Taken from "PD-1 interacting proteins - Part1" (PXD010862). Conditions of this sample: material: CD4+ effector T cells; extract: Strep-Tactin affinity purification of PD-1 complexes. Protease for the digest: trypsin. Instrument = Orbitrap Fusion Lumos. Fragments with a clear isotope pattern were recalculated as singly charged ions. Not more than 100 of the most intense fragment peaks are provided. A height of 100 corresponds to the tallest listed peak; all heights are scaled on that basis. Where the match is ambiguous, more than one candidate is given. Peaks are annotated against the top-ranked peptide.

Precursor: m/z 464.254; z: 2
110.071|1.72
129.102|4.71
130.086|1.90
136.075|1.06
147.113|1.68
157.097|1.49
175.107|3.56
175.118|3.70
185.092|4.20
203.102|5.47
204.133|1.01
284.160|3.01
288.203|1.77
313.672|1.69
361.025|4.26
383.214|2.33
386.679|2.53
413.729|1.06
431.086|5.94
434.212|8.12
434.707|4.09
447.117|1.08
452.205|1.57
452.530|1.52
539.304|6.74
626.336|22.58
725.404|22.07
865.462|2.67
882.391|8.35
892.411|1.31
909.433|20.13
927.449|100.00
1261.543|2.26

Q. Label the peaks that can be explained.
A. 175.118 (y1 +R); 383.214 (y3 +AH); 539.304 (y5 +GV); 626.336 (y6 +S); 313.672 (y6^2); 725.404 (y7 +V); 413.729 (y8^2 +T); 203.102 (b2 +TT); 185.092 (b2-H2O); 284.160 (b3-H2O); 175.107 (a2); 110.071 (immonium H)

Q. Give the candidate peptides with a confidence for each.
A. TTVSGVAHR
Match confidence: 0.99
Next best: none found

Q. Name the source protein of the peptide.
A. Propionyl-CoA carboxylase beta chain, mitochondrial (Pccb, Q99MN9), residues 253 to 261.

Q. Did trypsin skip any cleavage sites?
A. Missed cleavages: none.